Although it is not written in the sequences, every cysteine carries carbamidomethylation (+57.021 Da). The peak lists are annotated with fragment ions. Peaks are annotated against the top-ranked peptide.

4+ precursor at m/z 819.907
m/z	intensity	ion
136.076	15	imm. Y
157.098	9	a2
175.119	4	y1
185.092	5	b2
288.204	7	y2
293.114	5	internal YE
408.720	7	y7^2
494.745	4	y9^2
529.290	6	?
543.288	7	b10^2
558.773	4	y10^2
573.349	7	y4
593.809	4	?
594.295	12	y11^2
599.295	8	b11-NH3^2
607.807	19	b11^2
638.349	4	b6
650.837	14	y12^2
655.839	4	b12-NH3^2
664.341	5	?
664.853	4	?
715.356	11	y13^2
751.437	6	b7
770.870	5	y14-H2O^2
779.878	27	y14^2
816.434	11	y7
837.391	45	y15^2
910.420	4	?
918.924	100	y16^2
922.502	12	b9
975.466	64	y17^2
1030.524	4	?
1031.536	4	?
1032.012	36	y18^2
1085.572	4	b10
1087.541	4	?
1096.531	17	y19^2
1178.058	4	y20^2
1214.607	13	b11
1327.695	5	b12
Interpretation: SPPKEVLGNYEILYDEELAQGDGADRELR - near certain
Mods: none
Matched intensity: 93%
Measured neutral mass: 3275.599 Da
Order taken from the database: S1-P2, P3-V6, G8-N9, G21-D22, G23-D25, R26-E27

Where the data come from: The specimen is from Homo sapiens. Enzymatic digestion was performed using trypsin. Ions fragmented via HCD.